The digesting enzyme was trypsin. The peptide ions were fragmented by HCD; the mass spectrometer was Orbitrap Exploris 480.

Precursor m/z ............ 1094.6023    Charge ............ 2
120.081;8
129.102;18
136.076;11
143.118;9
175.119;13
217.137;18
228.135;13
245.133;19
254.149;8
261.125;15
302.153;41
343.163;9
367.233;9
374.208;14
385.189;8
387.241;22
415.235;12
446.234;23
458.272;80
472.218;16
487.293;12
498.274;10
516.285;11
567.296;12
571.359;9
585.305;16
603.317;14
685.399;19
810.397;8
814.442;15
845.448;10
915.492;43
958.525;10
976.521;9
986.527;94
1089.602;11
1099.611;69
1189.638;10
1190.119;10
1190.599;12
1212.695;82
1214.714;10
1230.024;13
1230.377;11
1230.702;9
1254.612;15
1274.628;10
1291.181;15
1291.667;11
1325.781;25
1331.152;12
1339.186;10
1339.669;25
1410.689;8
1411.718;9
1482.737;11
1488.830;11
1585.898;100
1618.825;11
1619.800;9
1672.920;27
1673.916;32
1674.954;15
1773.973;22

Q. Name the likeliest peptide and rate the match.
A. MLGLTSPYILIATENIPSVR, probability 0.90

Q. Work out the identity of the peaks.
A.
mz,ion
136.076,immonium Y
175.119,y1
217.137,a2
228.135,int. NI
245.133,b2
261.125,int. PY
302.153,b3
374.208,int. PYI
387.241,a4
415.235,b4
458.272,y4
487.293,int. PYIL
498.274,b5-H2O
516.285,b5
571.359,y5
585.305,b6-H2O
603.317,b6
685.399,y6
814.442,y7
915.492,y8
976.521,b9
986.527,y9
1089.602,b10
1099.611,y10
1212.695,y11
1325.781,y12
1488.830,y13
1585.898,y14
1672.920,y15
1673.916,y15 isotope
1773.973,y16

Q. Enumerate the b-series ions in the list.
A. b2, b3, b4, b5, b6, b9 and b10.

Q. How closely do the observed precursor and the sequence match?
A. That is an error of -3.3 ppm, since the calculated m/z is 1094.6059.